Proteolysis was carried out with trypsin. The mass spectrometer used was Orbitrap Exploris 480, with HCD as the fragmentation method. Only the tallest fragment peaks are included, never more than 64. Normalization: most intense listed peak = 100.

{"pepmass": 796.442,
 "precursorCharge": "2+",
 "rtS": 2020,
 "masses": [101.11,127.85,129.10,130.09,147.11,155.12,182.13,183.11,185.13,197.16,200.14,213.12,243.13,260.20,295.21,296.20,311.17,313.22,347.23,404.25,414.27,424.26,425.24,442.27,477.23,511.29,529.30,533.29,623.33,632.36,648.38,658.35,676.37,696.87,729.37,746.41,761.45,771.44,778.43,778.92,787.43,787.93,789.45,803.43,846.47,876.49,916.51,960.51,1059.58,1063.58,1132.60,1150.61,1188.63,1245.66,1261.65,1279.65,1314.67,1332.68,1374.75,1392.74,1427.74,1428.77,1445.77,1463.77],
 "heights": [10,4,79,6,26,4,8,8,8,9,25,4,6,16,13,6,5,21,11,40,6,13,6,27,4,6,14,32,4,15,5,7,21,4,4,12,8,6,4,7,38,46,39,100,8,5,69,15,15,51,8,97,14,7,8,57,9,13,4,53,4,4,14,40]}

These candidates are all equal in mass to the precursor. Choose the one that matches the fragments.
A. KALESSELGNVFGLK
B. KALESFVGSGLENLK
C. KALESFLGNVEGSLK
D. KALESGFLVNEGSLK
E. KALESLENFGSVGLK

Answer: C (KALESFLGNVEGSLK). The number of matched b and y ions is 15 for A, 16 for B, 29 for C, 23 for D and 15 for E.

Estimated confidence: 0.99
Ion assignments: a1 = 101.11, y1-H2O = 129.10, y1-NH3 = 130.09, y1 = 147.11, b2-H2O = 182.13, b2-NH3 = 183.11, int. AL = 185.13, b2 = 200.14, int. LE = 243.13, y2 = 260.20, b3-H2O = 295.21, b3-NH3 = 296.20, b3 = 313.22, y3 = 347.23, y4 = 404.25, a4 = 414.27, b4-H2O = 424.26, b4-NH3 = 425.24, b4 = 442.27, int. LESF = 477.23, b5-H2O = 511.29, b5 = 529.30, y5 = 533.29, b12++ = 623.33, y6 = 632.36, a6 = 648.38, b6-H2O = 658.35, b6 = 676.37, y13++ = 696.87, y7-NH3 = 729.37, y7 = 746.41, a7 = 761.45, b7-H2O = 771.44, precursor-H2O++ = 787.43, precursor-NH3++ = 787.93, b7 = 789.45, y8 = 803.43, b8 = 846.47, y9 = 916.51, b9 = 960.51, b10 = 1059.58, y10 = 1063.58, y11-H2O = 1132.60, y11 = 1150.61, b11 = 1188.63, b12 = 1245.66, y12-H2O = 1261.65, y12 = 1279.65, b13-H2O = 1314.67, b13 = 1332.68, y13 = 1392.74, b14-H2O = 1427.74, b14 = 1445.77, y14 = 1463.77